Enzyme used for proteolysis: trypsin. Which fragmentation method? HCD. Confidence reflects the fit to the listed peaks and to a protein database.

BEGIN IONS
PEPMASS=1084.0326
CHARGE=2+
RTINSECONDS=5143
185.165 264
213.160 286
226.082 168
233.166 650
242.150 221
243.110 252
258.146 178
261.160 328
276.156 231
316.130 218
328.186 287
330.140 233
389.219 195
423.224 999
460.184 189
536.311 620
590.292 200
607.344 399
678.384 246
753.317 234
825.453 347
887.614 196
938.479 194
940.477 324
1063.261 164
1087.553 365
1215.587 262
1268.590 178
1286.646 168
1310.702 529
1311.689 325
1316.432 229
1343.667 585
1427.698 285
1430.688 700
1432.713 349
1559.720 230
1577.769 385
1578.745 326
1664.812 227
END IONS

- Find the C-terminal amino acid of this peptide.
  Lysine, K.

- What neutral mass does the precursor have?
  2166.051 Da [(m/z − 1.00728) × 2].

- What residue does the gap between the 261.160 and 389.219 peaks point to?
  Gap: 128.059 | Match: glutamine (Q) | Residue mass: 128.059

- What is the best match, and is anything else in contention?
  #1 FLQNSFSGAQFDFAAIFEK	99%

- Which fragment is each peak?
  y2 (276.156) | y3 (423.224) | y4 (536.311) | y5 (607.344) | y6 (678.384) | y7 (825.453) | y8 (940.477) | y9 (1087.553) | y11 (1286.646) | y12 (1343.667) | y13 (1430.688) | y14 (1577.769) | y15 (1664.812) | b2 (261.160) | b3 (389.219) | b5 (590.292) | y2-H2O (258.146) | a2 (233.166) | LQ internal (242.150) | QN internal (243.110) | QNS internal (330.140)

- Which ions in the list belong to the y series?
  y2, y3, y4, y5, y6, y7, y8, y9, y11, y12, y13, y14 and y15.

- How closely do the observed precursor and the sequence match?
  +3.9 ppm, based on a calculated m/z of 1084.0284.